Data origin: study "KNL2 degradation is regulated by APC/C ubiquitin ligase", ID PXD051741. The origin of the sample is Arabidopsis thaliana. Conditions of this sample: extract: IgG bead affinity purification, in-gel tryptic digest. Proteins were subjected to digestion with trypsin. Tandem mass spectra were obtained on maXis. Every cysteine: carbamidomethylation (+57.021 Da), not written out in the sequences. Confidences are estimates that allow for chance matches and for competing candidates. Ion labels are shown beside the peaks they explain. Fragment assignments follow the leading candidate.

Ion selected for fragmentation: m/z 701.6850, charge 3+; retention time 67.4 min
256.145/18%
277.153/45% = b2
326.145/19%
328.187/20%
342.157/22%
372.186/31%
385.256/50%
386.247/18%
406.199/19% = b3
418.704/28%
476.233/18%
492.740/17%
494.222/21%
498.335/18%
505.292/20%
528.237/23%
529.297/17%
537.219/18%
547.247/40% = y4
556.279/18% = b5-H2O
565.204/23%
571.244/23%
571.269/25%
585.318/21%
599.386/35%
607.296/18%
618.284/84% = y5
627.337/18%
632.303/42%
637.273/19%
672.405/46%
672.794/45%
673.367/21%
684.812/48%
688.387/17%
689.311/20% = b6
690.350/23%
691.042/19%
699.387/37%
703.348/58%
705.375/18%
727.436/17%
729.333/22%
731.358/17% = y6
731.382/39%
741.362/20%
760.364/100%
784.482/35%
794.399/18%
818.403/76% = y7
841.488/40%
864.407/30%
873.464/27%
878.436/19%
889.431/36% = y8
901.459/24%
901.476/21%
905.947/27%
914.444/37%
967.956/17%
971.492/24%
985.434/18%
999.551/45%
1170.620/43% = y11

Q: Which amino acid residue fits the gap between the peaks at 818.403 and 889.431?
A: The two peaks differ by 71.028; this matches alanine (A), residue mass 71.037.

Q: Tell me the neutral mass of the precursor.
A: 2102.033 Da, calculated as (m/z − 1.00728) × 3.

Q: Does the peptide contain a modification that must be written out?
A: No modification to report.

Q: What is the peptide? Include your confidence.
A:
1. LYEAPDPFPALASIAEQDR (confidence 0.99)